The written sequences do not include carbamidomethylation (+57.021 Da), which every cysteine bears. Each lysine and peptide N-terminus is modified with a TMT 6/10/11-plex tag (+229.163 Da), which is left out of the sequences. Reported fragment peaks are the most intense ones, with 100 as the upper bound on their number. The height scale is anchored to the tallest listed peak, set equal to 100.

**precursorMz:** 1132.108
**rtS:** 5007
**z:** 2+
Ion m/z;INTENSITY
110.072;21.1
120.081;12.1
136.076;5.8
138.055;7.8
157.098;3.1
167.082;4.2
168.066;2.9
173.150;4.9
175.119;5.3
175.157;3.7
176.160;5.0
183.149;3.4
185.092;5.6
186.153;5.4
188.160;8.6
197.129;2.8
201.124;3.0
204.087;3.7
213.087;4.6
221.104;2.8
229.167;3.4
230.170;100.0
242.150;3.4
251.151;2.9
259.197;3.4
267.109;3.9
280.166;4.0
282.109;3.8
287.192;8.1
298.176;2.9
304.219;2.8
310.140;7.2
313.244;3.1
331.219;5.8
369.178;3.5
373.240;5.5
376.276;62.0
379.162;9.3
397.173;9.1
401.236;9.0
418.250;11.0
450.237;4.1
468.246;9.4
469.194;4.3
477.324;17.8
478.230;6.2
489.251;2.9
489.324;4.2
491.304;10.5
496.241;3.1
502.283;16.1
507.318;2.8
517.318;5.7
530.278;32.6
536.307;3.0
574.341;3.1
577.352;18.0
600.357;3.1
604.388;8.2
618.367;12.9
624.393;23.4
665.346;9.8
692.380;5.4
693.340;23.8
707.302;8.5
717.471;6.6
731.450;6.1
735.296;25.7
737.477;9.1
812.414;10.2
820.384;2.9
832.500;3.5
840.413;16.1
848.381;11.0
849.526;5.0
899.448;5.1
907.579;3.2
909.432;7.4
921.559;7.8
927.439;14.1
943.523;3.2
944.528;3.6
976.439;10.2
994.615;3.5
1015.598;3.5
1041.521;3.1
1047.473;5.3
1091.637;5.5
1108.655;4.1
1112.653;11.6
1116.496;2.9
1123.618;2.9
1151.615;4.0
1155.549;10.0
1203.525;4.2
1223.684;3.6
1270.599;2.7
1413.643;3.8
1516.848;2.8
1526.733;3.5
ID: GNEYFSIDNSGLIFTK [0.99]
Mods: only the fixed ones
Formula: C98[13C]8H161N21[15N]2O31
Theoretical neutral mass: 2262.1938 Da
Backbone bonds with an ion: 15 of 15
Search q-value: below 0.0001
Organism: Mus musculus
Residues whose order the peaks leave open: none
Ions assigned:
| m/z | ion |
|---|---|
| 120.081 | immonium F |
| 136.076 | immonium Y |
| 230.170 | tag ion |
| 259.197 | a1 |
| 287.192 | b1 |
| 373.240 | a2 |
| 376.276 | y1 |
| 401.236 | b2 |
| 477.324 | y2 |
| 502.283 | a3 |
| 530.278 | b3 |
| 624.393 | y3 |
| 665.346 | a4 |
| 693.340 | b4 |
| 737.477 | y4 |
| 812.414 | a5 |
| 840.413 | b5 |
| 899.448 | a6 |
| 907.579 | y6 |
| 909.432 | b6-H2O |
| 927.439 | b6 |
| 994.615 | y7 |
| 1091.637 | y8-NH3 |
| 1108.655 | y8 |
| 1155.549 | b8 |
| 1223.684 | y9 |
| 1413.643 | b11 |
| 1526.733 | b12 |

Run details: organism=Mus musculus. Conditions of this sample: material: skeletal muscle. The digesting enzyme was trypsin. Note that the instrument was Q Exactive HF.